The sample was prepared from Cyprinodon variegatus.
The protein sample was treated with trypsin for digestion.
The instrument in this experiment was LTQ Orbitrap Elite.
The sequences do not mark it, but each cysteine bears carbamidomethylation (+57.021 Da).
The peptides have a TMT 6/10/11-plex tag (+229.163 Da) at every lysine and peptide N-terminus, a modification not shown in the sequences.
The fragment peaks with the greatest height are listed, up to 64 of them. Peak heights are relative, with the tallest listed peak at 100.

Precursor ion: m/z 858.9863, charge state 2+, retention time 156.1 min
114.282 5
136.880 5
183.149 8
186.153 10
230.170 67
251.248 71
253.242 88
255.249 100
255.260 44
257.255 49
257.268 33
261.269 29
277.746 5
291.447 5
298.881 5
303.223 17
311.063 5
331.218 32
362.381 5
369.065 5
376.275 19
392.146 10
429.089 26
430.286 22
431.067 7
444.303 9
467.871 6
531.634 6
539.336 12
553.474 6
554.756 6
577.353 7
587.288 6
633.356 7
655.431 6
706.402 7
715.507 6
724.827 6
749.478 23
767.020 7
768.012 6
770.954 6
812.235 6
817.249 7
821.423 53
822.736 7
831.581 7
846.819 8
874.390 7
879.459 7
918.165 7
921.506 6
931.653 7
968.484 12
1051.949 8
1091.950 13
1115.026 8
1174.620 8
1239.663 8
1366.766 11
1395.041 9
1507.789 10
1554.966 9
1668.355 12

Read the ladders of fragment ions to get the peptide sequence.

Precursor: m/z 858.9863; charge: 2+; neutral mass: 1715.958 Da.

Series: y; read from: C-terminus; start: water plus a proton (19.018):
y1 376.275: +357.257 = K(+229.16)
y2 539.336: +163.061 = Y
y4 749.478: +210.142 = a mass that would fit L/I + P
From the end of the y ladder to the whole peptide (MH+): 967.49 = a gap, not read here

Start at 1.007 (a proton) and follow the b series from the N-terminus:
b1 331.218: +330.211 = T with the terminal +229.16
b2 430.286: +99.068 = V
b3 577.353: +147.067 = F
b4 706.402: +129.049 = E
b5 821.423: +115.021 = D
b6 968.484: +147.061 = F

So far the sequence reads TVFEDF[210.142 Da]YK, with masses in place of the unread parts.

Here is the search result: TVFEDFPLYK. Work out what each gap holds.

210.142: PL, 210.137 by calculation
Total: 1715.954 Da calculated, 1715.958 Da from the precursor.

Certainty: very high
What each peak is:
230.17 tag ion
821.42 b5
331.22 b1
749.48 y4
430.29 b2
376.28 y1
303.22 a1
968.48 b6
539.34 y2
577.35 b3
706.40 b4